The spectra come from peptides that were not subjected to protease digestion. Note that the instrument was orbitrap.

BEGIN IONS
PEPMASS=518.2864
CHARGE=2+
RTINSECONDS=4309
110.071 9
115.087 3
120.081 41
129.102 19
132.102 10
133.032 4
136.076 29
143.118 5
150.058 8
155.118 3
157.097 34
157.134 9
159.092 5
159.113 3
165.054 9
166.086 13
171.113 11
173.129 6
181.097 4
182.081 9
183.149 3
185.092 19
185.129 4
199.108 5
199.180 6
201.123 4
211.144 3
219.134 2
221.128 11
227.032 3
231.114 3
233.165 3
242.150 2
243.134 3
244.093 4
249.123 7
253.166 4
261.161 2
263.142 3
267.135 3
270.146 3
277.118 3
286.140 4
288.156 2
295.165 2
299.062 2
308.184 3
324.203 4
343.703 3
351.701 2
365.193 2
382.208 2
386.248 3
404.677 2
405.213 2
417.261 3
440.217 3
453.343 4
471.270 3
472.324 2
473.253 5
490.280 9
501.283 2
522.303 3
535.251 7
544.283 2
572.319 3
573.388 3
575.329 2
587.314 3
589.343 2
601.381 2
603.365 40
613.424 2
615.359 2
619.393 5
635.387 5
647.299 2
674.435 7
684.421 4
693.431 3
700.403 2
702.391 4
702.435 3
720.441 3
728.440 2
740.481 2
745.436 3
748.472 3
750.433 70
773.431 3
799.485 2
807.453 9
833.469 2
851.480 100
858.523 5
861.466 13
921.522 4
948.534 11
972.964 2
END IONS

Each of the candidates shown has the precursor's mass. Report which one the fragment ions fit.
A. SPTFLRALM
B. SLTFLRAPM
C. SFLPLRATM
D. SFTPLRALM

Answer: A
Looking at matched b and y ions, we get 12 for A, 3 for B, 2 for C and 8 for D.

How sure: 99%
Fragment matches: 851.480 is y7, 750.433 is y6, 120.081 is immonium F, 603.365 is y5, 157.097 is a2, 185.092 is b2, 171.113 is int(PT-28), 221.128 is int(TF-28), 948.534 is y8, 490.280 is y4, 157.134 is int(AL-28), 150.058 is y1, 249.123 is int(TF), 199.108 is int(PT), 473.253 is y4-17, 185.129 is int(AL), 702.391 is b6, 286.140 is b3, 181.097 is int(PT-18), 773.431 is b7, 417.261 is int(FLR), 231.114 is int(TF-18), 745.436 is a7, 233.165 is int(FL-28), 263.142 is y2, 833.469 is y7-18, 351.701 is b6^2, 615.359 is int(PTFLR), 261.161 is int(FL)